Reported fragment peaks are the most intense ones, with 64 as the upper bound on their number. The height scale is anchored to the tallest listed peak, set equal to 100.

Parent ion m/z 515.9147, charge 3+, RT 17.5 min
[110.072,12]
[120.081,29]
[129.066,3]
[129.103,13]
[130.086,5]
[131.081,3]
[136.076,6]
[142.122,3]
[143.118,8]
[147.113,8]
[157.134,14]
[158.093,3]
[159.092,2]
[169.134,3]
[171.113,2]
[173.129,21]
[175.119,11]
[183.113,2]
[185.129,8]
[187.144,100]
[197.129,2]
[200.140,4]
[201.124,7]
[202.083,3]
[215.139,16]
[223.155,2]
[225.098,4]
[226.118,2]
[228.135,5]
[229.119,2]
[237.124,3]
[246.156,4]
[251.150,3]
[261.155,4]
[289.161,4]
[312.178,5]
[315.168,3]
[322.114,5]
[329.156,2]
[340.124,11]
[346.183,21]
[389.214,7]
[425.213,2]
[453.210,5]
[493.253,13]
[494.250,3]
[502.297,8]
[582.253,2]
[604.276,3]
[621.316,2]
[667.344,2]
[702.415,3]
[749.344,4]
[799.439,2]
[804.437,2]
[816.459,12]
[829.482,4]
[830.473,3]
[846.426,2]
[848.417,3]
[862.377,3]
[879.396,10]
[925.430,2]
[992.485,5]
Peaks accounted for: 175.119 (y1 +R); 289.161 (y3 +GG); 346.183 (y4 +G); 493.253 (y5 +F); 621.316 (y6 +Q); 879.396 (y8 +EE); 992.485 (y9 +I); 215.139 (b2 +TL); 667.344 (b6); 925.430 (b8 +EE); 158.093 (y1-17); 329.156 (y4-17); 604.276 (y6-17); 862.377 (y8-17); 197.129 (b2-18); 187.144 (a2); 201.124 (internal LD-28); 223.155 (internal HI-28); 225.098 (internal SH); 229.119 (internal LD); 251.150 (internal HI); 322.114 (internal DSH-18); 340.124 (internal DSH); 453.210 (internal LDSH); 110.072 (imm H); 120.081 (imm F)
Proposed sequence: TLDSHIEEQFGGGR (near certain)
Modified residues: none; Molecular formula: C65H100N20O24; Precursor mass error: +0.2 ppm; Bond coverage: 8 of 13; Residues the ladder does not order: T1-L2, D3-H5

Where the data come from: The enzyme used for digestion was trypsin. These spectra were measured on Q Exactive.